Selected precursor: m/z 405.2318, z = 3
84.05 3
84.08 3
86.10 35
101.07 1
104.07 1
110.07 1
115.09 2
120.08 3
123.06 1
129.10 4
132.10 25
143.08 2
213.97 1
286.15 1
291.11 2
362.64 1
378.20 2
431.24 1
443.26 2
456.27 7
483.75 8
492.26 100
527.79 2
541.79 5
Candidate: REQQGRLDVL, very likely
Modified residues: none
Error: +13.2 ppm
Share of listed intensity explained: 84%
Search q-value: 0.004
Protein: Dehydrogenase/reductase SDR family member 1 (DHRS1, Q96LJ7)
Location: 80-89
Species: Homo sapiens
Observed mass: 1212.674 Da
Peaks accounted for: 132.10 [y1] | 286.15 [b2] | 378.20 [b6^2] | 492.26 [b8^2] | 541.79 [b9^2] | 483.75 [b8-NH3^2] | 84.05 [imm E-H2O] | 86.10 [imm L/I] | 101.07 [imm Q]

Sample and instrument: The sample comes from Homo sapiens. Conditions of this sample: strain: HAP1; material: cultured cells; extract: HLA class I immunopeptides (W6/32 immunoprecipitation). No protease step here; the peptides were measured undigested. Instrument: Q Exactive HF; fragmentation: HCD.